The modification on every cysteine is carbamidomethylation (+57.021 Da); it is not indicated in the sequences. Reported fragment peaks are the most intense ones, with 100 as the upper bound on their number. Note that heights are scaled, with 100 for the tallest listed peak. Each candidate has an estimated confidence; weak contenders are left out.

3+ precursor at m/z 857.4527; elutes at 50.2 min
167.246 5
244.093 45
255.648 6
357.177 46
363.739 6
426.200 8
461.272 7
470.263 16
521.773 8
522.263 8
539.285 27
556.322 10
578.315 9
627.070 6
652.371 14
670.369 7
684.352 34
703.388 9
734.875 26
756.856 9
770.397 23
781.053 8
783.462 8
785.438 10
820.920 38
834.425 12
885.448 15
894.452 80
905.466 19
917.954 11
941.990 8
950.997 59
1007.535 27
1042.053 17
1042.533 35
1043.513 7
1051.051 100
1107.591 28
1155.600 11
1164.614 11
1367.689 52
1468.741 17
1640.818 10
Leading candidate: DQLISILFTATPDLHAMFPAAAAR
Estimated probability: 0.99
Modified residues: none; Chemical formula: C117H184N30O33S; Theoretical neutral mass: 2569.3363 Da; Mass error: -0.0 ppm; Share of listed intensity explained: 89%; Cleavages seen: 16 of 23; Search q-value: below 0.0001; Protein match: chorismate mutase (aroH2, A0A0D8FRY2); Location: 40-63; Organism: Ferrimicrobium acidiphilum; Measured neutral mass: 2569.336 Da
Interpreted peaks:
* 244.093 = b2
* 357.177 = b3
* 470.263 = b4
* 521.773 = y10++
* 539.285 = b5-H2O
* 556.322 = y6
* 578.315 = y11++
* 652.371 = b6-H2O
* 670.369 = b6
* 684.352 = y13++
* 703.388 = y7
* 734.875 = y14++
* 770.397 = y15++
* 783.462 = b7
* 820.920 = y16++
* 834.425 = y8
* 885.448 = y17-H2O++
* 894.452 = y17++
* 905.466 = y9
* 941.990 = y18-H2O++
* 950.997 = y18++
* 1007.535 = y19++
* 1042.053 = y20-H2O++
* 1042.533 = y10
* 1051.051 = y20++
* 1107.591 = y21++
* 1155.600 = y11
* 1367.689 = y13
* 1468.741 = y14
* 1640.818 = y16

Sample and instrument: Biological source: Ferrimicrobium acidiphilum DSM 19497. Sample conditions: strain: DSM 19497; material: cells. Protein digestion was performed with trypsin. The instrument was Orbitrap Fusion, and the fragmentation method was HCD.